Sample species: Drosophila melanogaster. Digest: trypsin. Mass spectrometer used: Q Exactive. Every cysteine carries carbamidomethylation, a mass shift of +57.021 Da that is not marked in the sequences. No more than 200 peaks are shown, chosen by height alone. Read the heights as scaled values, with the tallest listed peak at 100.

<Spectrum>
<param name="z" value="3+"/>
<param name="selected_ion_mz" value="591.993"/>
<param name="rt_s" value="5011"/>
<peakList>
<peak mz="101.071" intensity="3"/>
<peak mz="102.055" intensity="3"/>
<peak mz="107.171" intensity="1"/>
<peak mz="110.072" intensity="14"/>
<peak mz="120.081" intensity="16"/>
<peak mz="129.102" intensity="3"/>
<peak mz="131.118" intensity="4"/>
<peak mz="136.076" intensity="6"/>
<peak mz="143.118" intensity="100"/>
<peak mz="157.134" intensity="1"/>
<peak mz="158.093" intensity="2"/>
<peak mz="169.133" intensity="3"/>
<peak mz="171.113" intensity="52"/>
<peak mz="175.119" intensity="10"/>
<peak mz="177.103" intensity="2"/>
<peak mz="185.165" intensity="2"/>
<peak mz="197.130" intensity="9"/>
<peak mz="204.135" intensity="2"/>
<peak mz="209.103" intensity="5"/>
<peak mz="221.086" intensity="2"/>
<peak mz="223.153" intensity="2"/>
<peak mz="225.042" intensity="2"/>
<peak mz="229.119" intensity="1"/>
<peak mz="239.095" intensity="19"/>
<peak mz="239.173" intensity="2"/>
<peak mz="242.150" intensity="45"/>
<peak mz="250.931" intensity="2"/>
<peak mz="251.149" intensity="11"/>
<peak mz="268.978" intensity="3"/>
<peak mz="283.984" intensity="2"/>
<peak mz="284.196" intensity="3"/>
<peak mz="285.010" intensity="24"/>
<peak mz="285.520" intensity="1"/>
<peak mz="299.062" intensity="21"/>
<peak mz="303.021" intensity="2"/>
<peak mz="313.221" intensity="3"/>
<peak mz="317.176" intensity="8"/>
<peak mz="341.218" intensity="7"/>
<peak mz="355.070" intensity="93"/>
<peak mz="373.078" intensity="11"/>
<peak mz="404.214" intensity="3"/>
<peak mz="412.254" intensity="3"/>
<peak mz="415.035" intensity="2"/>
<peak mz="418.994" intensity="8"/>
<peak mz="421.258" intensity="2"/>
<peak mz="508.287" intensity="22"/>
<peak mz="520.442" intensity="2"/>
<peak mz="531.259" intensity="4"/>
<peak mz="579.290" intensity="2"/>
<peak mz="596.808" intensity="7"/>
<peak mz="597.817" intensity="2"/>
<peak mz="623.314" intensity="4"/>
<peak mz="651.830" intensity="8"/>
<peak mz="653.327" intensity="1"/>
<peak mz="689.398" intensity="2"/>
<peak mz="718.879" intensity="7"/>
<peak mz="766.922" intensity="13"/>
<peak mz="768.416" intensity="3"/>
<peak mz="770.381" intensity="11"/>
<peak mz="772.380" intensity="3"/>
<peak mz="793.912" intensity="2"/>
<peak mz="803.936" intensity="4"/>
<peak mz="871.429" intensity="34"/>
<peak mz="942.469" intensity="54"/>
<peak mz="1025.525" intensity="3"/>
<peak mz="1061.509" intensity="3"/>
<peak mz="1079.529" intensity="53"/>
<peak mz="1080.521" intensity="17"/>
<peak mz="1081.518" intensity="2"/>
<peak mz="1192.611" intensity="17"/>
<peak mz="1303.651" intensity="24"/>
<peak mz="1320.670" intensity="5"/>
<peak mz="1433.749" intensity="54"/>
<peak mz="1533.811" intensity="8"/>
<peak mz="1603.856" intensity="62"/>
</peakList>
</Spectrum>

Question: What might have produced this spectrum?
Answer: GLAVLQLHATFDSFVR
Confidence: 99%

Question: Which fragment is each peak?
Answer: 175.119 (y1), 421.258 (y3), 508.287 (y4), 623.314 (y5), 770.381 (y6), 871.429 (y7), 942.469 (y8), 1079.529 (y9), 1192.611 (y10), 596.808 (y10²⁺), 1320.670 (y11), 1433.749 (y12), 1603.856 (y14), 171.113 (b2), 242.150 (b3), 341.218 (b4), 158.093 (y1-NH3), 1061.509 (y9-H2O), 531.259 (y9-H2O²⁺), 1303.651 (y11-NH3), 651.830 (y11-H2O²⁺), 793.912 (y14-NH3²⁺), 143.118 (a2), 313.221 (a4), 209.103 (HA internal), 223.153 (LH-CO internal), 251.149 (LH internal), 284.196 (LAV internal), 412.254 (AVLQ internal), 101.071 (immonium Q), 110.072 (immonium H), 120.081 (immonium F)